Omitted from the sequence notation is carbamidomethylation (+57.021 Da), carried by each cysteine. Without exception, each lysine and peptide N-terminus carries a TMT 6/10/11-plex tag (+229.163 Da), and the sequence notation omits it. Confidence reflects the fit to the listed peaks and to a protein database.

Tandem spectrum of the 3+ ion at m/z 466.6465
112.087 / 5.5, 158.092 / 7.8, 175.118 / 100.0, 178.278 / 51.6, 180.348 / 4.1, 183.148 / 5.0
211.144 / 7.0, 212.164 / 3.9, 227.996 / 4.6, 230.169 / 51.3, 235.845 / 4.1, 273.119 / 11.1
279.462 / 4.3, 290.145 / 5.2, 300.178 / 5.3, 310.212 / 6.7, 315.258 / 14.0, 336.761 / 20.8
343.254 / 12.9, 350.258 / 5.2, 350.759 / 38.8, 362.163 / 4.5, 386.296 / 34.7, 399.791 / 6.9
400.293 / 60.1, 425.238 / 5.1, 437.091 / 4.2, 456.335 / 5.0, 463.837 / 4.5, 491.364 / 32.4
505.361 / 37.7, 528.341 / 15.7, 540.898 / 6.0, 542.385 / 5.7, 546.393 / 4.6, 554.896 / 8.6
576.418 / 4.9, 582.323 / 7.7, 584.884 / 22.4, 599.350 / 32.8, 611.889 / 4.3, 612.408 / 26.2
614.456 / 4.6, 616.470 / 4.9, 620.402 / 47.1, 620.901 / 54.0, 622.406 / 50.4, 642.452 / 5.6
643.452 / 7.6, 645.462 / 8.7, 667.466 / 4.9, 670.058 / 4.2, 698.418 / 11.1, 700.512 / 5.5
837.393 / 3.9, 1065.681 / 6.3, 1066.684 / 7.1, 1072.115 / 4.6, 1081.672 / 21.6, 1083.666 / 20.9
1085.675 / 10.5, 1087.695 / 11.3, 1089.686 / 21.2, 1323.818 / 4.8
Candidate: LKVPLVDR, probability 99%
Mods: only the fixed ones; Molecular formula: C59[13C]8H118N14[15N]2O15; Calculated monoisotopic mass: 1396.9172 Da; Precursor error: +0.4 ppm; Bonds covered: 6 of 7; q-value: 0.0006; Precursor neutral mass: 1396.918 Da; Order not shown by the fragments: P4-L5
Peak annotations: 112.087: imm R-NH3 | 158.092: y_1-NH3+ | 175.118: y_1+ | 230.169: whole tag | 273.119: y_2-NH3+ | 290.145: y_2+ | 300.178: y_5++ | 310.212: internal VPL | 315.258: a_1+ | 343.254: b_1+ | 350.759: b_2++ | 400.293: b_3++ | 425.238: internal PLVD | 505.361: b_5++ | 528.341: y_7++ | 554.896: b_6++ | 582.323: y_5-NH3+ | 599.350: y_5+ | 612.408: b_7++ | 667.466: internal KVPL | 698.418: y_6+ | 700.512: b_2+

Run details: Species listed for the study: Canis lupus familiaris and Angiostrongylus vasorum. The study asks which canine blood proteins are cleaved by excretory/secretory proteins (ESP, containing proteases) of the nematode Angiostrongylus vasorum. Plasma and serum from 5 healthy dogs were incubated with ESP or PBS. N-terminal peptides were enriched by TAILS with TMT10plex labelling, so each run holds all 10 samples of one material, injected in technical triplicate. The sample: material: serum; health: healthy; tmt channels: Angiostrongylus vasorum ESP-treated and PBS control, 5 dogs each; extract: post-polymer N-terminal peptides (TAILS). Digest: trypsin. Fragmentation was carried out by HCD, with Orbitrap Fusion Lumos as the instrument.